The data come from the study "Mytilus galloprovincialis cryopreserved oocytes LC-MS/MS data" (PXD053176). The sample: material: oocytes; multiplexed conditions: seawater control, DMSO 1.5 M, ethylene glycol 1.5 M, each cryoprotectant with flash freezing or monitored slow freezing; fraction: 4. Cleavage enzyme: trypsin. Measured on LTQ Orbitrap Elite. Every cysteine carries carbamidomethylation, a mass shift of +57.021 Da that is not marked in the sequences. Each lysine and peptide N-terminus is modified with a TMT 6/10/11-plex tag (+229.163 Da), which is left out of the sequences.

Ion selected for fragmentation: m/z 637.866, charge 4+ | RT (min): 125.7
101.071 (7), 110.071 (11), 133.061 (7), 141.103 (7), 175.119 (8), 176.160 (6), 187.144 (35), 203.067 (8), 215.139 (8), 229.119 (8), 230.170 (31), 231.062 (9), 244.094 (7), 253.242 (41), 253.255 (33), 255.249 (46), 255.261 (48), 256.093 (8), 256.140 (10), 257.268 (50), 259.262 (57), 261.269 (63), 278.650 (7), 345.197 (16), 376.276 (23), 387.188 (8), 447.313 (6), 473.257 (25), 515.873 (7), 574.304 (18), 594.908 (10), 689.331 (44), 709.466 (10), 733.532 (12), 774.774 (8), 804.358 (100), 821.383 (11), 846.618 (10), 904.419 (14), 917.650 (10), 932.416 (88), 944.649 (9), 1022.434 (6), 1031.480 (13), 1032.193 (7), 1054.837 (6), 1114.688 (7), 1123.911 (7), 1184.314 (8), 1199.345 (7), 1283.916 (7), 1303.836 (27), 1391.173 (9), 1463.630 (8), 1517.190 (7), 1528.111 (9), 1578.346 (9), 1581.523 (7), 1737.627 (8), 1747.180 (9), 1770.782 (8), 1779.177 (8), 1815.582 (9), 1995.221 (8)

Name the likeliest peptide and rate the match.
1. DQTDDQVTIDSALAIKK (prob. 99%)

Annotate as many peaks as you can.
101.07 is Q immonium; 230.17 is whole tag; 345.20 is b1; 376.28 is y1; 387.19 is internal IDSA; 473.26 is b2; 515.87 is y5^2+; 574.30 is b3; 594.91 is y7^2+; 689.33 is b4; 733.53 is y2; 804.36 is b5; 846.62 is y3; 904.42 is a6; 917.65 is y4; 932.42 is b6; 1031.48 is b7; 1303.84 is y8